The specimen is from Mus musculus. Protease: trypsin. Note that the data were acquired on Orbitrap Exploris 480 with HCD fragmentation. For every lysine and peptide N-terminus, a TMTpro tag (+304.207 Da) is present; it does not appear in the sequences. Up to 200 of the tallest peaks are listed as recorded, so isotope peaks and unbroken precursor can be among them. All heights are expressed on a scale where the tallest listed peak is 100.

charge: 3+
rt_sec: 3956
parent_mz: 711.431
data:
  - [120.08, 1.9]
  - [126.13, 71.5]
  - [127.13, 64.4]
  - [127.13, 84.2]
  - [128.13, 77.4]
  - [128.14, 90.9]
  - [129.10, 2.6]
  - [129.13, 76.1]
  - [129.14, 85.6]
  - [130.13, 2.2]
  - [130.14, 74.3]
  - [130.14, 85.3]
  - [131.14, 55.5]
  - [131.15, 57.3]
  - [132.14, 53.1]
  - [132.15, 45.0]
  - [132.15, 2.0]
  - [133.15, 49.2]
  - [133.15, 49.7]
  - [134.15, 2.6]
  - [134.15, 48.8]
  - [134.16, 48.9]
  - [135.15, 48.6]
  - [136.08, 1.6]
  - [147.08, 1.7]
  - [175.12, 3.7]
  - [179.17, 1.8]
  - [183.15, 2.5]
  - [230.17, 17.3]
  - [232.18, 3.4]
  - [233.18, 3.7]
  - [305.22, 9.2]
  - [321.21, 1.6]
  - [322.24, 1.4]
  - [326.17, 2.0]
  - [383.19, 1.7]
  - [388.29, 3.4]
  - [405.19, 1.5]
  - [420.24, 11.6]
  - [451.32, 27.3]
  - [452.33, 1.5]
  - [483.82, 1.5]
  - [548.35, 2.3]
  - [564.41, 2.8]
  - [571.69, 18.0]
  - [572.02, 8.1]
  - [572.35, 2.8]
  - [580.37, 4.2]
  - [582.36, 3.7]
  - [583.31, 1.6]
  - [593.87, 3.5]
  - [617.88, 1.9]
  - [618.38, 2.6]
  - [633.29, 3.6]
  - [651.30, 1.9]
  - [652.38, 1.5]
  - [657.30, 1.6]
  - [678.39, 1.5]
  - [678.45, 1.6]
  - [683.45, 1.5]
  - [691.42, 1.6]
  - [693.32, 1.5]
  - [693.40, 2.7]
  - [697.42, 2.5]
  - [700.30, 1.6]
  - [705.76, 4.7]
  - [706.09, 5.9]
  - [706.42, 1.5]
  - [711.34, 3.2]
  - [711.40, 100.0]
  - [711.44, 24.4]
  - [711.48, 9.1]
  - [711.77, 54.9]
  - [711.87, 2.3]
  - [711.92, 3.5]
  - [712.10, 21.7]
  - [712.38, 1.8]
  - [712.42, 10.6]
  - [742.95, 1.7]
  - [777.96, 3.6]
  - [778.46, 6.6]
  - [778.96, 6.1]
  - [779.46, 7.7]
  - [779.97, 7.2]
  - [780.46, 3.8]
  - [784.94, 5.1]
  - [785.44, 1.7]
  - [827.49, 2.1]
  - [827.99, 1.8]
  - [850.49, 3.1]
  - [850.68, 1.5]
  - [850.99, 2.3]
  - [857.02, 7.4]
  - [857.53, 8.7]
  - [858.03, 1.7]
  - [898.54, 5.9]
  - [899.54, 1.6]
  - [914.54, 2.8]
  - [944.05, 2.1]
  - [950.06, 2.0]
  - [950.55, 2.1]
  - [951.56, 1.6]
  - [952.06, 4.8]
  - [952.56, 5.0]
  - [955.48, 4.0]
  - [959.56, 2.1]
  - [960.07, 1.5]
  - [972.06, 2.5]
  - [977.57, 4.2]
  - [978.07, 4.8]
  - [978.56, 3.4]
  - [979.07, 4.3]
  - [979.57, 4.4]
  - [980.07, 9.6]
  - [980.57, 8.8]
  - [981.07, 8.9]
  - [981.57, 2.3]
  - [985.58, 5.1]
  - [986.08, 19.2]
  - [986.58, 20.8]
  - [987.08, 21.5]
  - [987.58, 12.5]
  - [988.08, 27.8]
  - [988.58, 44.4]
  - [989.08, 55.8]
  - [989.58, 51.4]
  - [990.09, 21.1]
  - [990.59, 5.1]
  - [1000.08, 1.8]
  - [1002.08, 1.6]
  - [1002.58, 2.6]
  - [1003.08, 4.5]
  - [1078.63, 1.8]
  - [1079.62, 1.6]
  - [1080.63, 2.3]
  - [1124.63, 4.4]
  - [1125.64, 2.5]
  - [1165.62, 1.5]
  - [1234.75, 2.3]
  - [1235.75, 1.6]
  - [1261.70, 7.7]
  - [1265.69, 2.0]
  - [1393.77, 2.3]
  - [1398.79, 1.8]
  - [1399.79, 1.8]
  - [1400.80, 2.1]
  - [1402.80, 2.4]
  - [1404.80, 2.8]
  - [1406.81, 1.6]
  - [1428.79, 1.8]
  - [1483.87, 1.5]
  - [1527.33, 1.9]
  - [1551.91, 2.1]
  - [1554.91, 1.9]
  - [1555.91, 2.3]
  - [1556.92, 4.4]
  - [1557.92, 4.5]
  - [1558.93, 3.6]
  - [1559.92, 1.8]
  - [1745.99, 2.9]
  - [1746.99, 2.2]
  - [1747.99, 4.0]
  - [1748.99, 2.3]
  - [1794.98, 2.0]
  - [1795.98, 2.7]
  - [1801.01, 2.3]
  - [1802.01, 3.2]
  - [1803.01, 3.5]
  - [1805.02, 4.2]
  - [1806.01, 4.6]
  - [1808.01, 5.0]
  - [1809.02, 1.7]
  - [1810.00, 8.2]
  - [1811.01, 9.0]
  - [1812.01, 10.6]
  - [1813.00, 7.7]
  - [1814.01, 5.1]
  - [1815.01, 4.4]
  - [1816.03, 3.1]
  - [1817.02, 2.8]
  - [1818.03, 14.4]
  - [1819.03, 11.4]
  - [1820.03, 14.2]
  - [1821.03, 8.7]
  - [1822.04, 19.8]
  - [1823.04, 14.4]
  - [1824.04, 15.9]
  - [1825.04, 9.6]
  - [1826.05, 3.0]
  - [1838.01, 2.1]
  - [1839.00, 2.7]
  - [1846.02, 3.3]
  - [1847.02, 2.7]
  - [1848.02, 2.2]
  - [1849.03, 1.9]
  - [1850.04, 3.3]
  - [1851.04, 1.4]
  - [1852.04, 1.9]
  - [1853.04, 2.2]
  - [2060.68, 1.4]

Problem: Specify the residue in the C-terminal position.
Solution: K = lysine.

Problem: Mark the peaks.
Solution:
reporter 128.14
reporter 129.14
reporter 130.14
reporter 127.13
reporter 128.13
reporter 129.13
reporter 130.14
reporter 126.13
reporter 127.13
reporter 131.15
reporter 131.14
reporter 132.14
reporter 133.15
reporter 133.15
reporter 134.16
reporter 134.15
reporter 135.15
reporter 132.15
y(1) 451.32
y(9) 3+ 571.69
b(1) 420.24
intact tag 305.22
y(9) 2+ 13C 857.53
y(9) 3+ 13C 572.02
y(9) 2+ 857.02
y(5) 898.54
p-NH3 3+ 13C 706.09
b(8) 2+ 784.94
p-NH3 3+ 705.76
y(7) 1124.63
y(2) 564.41
y(9) 3+ 13C2 572.35
reporter 134.15
b(5) 2+ 13C 618.38
y(7) 13C 1125.64
b(5) 1234.75
reporter 130.13
reporter 132.15
b(5) 2+ 617.88
y(9) 2+ 13C2 858.03
b(8) 2+ 13C 785.44
b(5) 13C 1235.75
y(3) 678.45
y(5) 13C 899.54
imm. Y 136.08
p-NH3 3+ 13C2 706.42
y(1) 13C 452.33

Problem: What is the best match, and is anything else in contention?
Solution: DKRPEGYNLK
Certainty: very high, 98%
Also possible: none